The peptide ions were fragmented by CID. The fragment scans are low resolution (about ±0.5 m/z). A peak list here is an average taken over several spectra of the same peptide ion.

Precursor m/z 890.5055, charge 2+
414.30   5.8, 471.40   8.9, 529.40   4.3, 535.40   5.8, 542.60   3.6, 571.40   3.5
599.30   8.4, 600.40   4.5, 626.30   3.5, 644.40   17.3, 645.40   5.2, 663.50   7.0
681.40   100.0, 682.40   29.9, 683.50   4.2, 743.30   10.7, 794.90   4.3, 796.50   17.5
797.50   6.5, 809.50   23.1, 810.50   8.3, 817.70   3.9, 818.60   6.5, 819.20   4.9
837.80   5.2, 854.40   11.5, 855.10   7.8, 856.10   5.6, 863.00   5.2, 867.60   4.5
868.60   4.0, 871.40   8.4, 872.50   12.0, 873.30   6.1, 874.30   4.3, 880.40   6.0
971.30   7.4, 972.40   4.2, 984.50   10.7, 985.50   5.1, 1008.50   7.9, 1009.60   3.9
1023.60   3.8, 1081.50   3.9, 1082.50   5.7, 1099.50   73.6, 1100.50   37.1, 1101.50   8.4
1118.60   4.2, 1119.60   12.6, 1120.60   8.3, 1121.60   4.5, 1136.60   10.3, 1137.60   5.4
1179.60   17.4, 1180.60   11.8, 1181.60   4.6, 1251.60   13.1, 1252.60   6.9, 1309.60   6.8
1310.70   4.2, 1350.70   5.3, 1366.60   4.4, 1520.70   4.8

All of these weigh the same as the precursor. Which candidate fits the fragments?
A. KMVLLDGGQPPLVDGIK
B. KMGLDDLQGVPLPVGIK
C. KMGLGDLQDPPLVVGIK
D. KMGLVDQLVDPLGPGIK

D

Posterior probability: 99%
Ions assigned: 414.30 y4 | 471.40 y5 +G | 681.40 y7 +PL | 796.50 y8 +D | 1008.50 y10 +LV | 1136.60 y11 +Q | 1251.60 y12 +D | 1350.70 y13 +V | 529.40 b5 | 644.40 b6 +D | 984.50 b9 +QLV | 1099.50 b10 +D | 599.30 b11^2+ +P | 1309.60 b12 +L | 1366.60 b13 +G | 1118.60 y11-18 | 1119.60 y11-17 | 1081.50 b10-18 | 1082.50 b10-17 | 1179.60 b11-17 | 645.40 b6 iso1 | 682.40 y7 iso1 | 797.50 y8 iso1 | 985.50 b9 iso1 | 1009.60 y10 iso1 | 1100.50 b10 iso1 | 1120.60 y11-17 iso1 | 1137.60 y11 iso1 | 1180.60 b11-17 iso1 | 1252.60 y12 iso1 | 1310.70 b12 iso1